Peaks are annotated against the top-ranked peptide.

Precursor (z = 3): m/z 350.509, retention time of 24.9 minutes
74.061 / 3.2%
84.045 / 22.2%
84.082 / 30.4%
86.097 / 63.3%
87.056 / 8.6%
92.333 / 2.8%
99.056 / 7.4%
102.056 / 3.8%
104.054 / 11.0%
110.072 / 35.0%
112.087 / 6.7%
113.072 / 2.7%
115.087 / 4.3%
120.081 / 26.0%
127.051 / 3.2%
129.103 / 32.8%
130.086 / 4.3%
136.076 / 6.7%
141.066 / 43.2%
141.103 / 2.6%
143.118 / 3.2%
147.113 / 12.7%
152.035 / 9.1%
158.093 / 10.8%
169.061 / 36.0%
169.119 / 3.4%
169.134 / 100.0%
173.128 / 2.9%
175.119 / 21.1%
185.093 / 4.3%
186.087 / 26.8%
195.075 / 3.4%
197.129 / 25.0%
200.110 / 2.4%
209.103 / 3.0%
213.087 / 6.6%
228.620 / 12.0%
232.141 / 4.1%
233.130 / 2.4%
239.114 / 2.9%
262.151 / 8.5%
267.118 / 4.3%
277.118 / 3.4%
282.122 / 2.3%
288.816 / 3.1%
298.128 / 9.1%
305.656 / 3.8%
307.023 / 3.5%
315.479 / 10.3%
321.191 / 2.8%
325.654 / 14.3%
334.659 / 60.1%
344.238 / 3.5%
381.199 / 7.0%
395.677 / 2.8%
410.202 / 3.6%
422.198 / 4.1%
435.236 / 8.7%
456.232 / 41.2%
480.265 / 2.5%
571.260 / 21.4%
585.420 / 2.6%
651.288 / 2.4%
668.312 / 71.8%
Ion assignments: 175.119 y1 +R | 262.151 y2 +S | 200.110 y3^2+ +H | 456.232 y4 +G | 228.620 y4^2+ | 571.260 y5 +D | 668.312 y6 +P | 334.659 y6^2+ | 288.816 y8^3+ +PV | 186.087 b2 +AN | 381.199 y3-18 | 651.288 y6-17 | 325.654 y6-18^2+ | 169.061 b2-17 | 158.093 a2 | 169.134 PV-28 internal | 185.093 PD-28 internal | 197.129 PV internal | 213.087 PD internal | 282.122 GHS internal | 87.056 imm(N) | 110.072 imm(H) | 112.087 imm(R-17)
Top hit: ANPVPDGHSR
Confidence: almost certain, 99%
Modifications: none
Elemental formula: C43H68N16O15
Monoisotopic mass: 1048.5050 Da
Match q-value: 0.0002
Species: Mus musculus
Precursor neutral mass: 1048.505 Da

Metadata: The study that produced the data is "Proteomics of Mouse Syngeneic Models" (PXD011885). The sample is from Mus musculus. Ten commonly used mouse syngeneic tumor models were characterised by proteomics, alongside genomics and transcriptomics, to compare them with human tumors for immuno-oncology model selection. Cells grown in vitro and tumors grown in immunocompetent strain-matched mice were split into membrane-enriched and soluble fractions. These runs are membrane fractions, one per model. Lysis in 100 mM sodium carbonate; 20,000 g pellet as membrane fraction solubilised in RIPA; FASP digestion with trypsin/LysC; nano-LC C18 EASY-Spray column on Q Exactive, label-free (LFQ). Sample conditions: strain: RENCA; tumor type: renal cancer; extract: membrane-enriched fraction. The peptides result from digestion with trypsin. Fragmentation by HCD; spectra measured on Q Exactive.